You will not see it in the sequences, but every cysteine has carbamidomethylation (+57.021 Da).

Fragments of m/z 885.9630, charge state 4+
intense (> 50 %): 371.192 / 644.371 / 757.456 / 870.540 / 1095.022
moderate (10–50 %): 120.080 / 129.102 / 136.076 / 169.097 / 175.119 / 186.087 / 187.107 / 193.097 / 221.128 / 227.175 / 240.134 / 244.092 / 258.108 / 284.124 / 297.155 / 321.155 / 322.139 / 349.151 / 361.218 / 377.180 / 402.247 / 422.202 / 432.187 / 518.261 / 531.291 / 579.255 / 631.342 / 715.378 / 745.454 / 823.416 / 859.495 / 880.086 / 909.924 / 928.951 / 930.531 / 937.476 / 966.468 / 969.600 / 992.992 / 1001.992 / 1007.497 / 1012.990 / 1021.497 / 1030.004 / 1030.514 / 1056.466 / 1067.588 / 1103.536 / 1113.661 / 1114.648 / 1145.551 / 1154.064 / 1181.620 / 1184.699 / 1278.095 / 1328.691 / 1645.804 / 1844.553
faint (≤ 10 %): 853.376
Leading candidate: (+43.01)-DVLFLKDCVGPEVEKACANPAAGSVILLENLR (prob. 0.90)
Modified residues: carbamylation on the N-terminus
Molecular formula: C154H254N42O49S2
Calculated mass: 3539.8116 Da
Precursor mass error: +3.2 ppm
Intensity explained: 52%
Protein: Phosphoglycerate kinase 1 (PGK1, P00558)
Order not fixed by the main ion series: D1-V2, K6-N19, P20-A21, G23-S24, N30-L31
Fragment matches: 870.540 = y7 | 371.192 = b3 | 757.456 = y6 | 1095.022 = b19++ | 644.371 = y5 | 1113.661 = y10 | 518.261 = b4 | 258.108 = b2 | 1184.699 = y11 | 175.119 = y1 | 531.291 = y4 | 402.247 = y3 | 1278.095 = b24-NH3++ | 186.087 = internal-AN | 631.342 = b5 | 969.600 = y8 | 244.092 = internal-EN | 284.124 = internal-GPE | 120.080 = imm F | 297.155 = internal-PAAG | 169.097 = internal-PA | 240.134 = internal-PAA | 227.175 = internal-IL | 187.107 = internal-SV

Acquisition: The specimen is from Homo sapiens. Conditions of this sample: clinical group: histologically normal; time: fetal; material: testis; extract: basic reversed-phase peptide fractionation; method: basic reversed-phase fractionation, LTQ Orbitrap Elite; fraction: 22. enzyme=trypsin. Method used for fragmentation: HCD.